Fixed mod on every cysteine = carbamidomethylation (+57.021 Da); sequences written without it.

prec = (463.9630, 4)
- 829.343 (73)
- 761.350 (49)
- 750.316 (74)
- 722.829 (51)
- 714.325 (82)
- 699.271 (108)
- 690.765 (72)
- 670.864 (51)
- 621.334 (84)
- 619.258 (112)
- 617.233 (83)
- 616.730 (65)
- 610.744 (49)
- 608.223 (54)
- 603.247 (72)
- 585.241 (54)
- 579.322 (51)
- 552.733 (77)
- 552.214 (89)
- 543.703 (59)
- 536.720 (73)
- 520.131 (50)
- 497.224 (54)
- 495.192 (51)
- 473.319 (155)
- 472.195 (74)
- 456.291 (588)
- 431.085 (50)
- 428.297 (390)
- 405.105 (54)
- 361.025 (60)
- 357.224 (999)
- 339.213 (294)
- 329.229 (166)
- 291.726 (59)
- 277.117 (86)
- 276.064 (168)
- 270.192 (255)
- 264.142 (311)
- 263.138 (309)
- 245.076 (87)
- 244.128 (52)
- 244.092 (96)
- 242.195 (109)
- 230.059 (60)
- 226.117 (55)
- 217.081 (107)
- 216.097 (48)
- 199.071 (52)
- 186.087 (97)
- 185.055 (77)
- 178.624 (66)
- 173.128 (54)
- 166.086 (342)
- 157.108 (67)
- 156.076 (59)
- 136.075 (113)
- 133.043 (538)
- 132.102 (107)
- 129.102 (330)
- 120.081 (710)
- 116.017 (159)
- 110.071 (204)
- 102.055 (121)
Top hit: RISVCDEDKFGHNEF (0.99)
Mods: only the fixed ones
Molecular formula: C79H117N23O27S
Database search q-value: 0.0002
Source protein: Rabphilin-3A (RPH3A, Q9Y2J0)
Position in protein: 479-493
Precursor neutral mass: 1851.823 Da
Order not shown by the fragments: R1-I2, D6-E7, D8-K9, G11-H12, N13-E14
Peak assignments:
- 829.343 (73) [n/a]
- 761.350 (49) [n/a]
- 750.316 (74) [y6]
- 722.829 (51) [b12^2]
- 714.325 (82) [b6-17]
- 699.271 (108) [y11^2]
- 690.765 (72) [y11-17^2]
- 670.864 (51) [n/a]
- 621.334 (84) [n/a]
- 619.258 (112) [y10^2]
- 617.233 (83) [n/a]
- 616.730 (65) [n/a]
- 610.744 (49) [y10-17^2]
- 608.223 (54) [n/a]
- 603.247 (72) [y5]
- 585.241 (54) [y5-18]
- 579.322 (51) [n/a]
- 552.733 (77) [y9-18^2]
- 552.214 (89) [n/a]
- 543.703 (59) [n/a]
- 536.720 (73) [n/a]
- 520.131 (50) [int CDED]
- 497.224 (54) [y8^2]
- 495.192 (51) [n/a]
- 473.319 (155) [n/a]
- 472.195 (74) [n/a]
- 456.291 (588) [b4]
- 431.085 (50) [n/a]
- 428.297 (390) [a4]
- 405.105 (54) [int CDE]
- 361.025 (60) [n/a]
- 357.224 (999) [b3]
- 339.213 (294) [b3-18]
- 329.229 (166) [a3]
- 291.726 (59) [n/a]
- 277.117 (86) [y2-18]
- 276.064 (168) [int CD]
- 270.192 (255) [b2]
- 264.142 (311) [n/a]
- 263.138 (309) [n/a]
- 245.076 (87) [int DE]
- 244.128 (52) [int DK]
- 244.092 (96) [int NE]
- 242.195 (109) [a2]
- 230.059 (60) [n/a]
- 226.117 (55) [n/a]
- 217.081 (107) [int DE-28]
- 216.097 (48) [int NE-28]
- 199.071 (52) [n/a]
- 186.087 (97) [n/a]
- 185.055 (77) [n/a]
- 178.624 (66) [n/a]
- 173.128 (54) [n/a]
- 166.086 (342) [y1]
- 157.108 (67) [n/a]
- 156.076 (59) [n/a]
- 136.075 (113) [n/a]
- 133.043 (538) [immonium C(cam)]
- 132.102 (107) [n/a]
- 129.102 (330) [n/a]
- 120.081 (710) [immonium F]
- 116.017 (159) [n/a]
- 110.071 (204) [immonium H]
- 102.055 (121) [immonium E]

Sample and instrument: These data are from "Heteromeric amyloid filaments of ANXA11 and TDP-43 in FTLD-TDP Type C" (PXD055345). Material from Homo sapiens was analysed. The sample: material: prefrontal cortex, sarkosyl-insoluble filament extract; clinical group: FTLD-TDP type C; extract: sarkosyl-insoluble, chymotrypsin digest; fraction: 2. The proteins had been digested by chymotrypsin. Fragmentation was carried out by HCD, with Q Exactive Plus as the instrument.